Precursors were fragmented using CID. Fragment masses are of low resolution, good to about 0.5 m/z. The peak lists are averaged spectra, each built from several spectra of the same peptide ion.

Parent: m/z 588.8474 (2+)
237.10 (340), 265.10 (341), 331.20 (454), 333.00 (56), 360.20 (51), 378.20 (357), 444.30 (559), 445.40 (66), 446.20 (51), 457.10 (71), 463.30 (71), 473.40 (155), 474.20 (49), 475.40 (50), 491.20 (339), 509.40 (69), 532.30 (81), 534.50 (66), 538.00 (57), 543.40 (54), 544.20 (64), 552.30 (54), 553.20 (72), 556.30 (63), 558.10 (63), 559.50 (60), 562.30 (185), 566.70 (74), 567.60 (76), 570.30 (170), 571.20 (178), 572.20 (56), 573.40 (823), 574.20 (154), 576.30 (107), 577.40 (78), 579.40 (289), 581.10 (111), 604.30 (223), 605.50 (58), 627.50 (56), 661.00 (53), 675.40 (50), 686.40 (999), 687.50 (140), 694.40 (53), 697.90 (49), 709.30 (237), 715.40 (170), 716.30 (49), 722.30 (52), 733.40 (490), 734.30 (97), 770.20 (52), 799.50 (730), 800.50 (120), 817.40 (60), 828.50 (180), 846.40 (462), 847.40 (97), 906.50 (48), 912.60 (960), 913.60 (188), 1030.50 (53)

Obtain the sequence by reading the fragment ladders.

At charge 2+, a precursor m/z of 588.8474 gives a neutral mass of 1175.680 Da.

Stepping through the y ions from the C-terminus, beginning from water plus a proton (19.018):
y ion 331.20: +312.18 = perhaps R + R
y ion 444.30: +113.10 = L/I
y ion 573.40: +129.10 = E
y ion 686.40: +113.00 = L/I
y ion 799.50: +113.10 = L/I
y ion 912.60: +113.10 = L/I
Last y -> MH+ (whole peptide): 264.09 = a gap consistent with T + Y

b ions in order from the N-terminus, measured from a proton (1.007):
b2 265.10: +264.09 = a gap consistent with T + Y
b3 378.20: +113.10 = L/I
b4 491.20: +113.00 = L/I
b5 604.30: +113.10 = L/I
b6 733.40: +129.10 = E
b7 846.40: +113.00 = L/I
b9 1030.50: +184.10 = a gap consistent with A + L/I, or P + S
What is left from the last b ion to MH+ less water: 128.18 = K/Q

Result: [gap 264.09]LLLEL[gap 184.10](K/Q), incomplete where a mass is shown. I and L are not distinguished.

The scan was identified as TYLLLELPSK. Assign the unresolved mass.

TY weighs 264.111, for the gap of 264.09.
PS weighs 184.085, for the gap of 184.10.
Whole peptide: calculated 1175.680 Da, measured 1175.680.

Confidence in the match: 99%
Assigned peaks: 331.20 [y3]; 444.30 [y4]; 573.40 [y5]; 686.40 [y6]; 799.50 [y7]; 912.60 [y8]; 265.10 [b2]; 378.20 [b3]; 491.20 [b4]; 604.30 [b5]; 733.40 [b6]; 846.40 [b7]; 1030.50 [b9]; 556.30 [y5-NH3]; 360.20 [b3-H2O]; 473.40 [b4-H2O]; 715.40 [b6-H2O]; 828.50 [b7-H2O]; 237.10 [a2]; 463.30 [a4]; 445.40 [y4 M+1]; 474.20 [b4-H2O M+1]; 687.50 [y6 M+1]; 716.30 [b6-H2O M+1]; 734.30 [b6 M+1]; 800.50 [y7 M+1]; 847.40 [b7 M+1]; 913.60 [y8 M+1]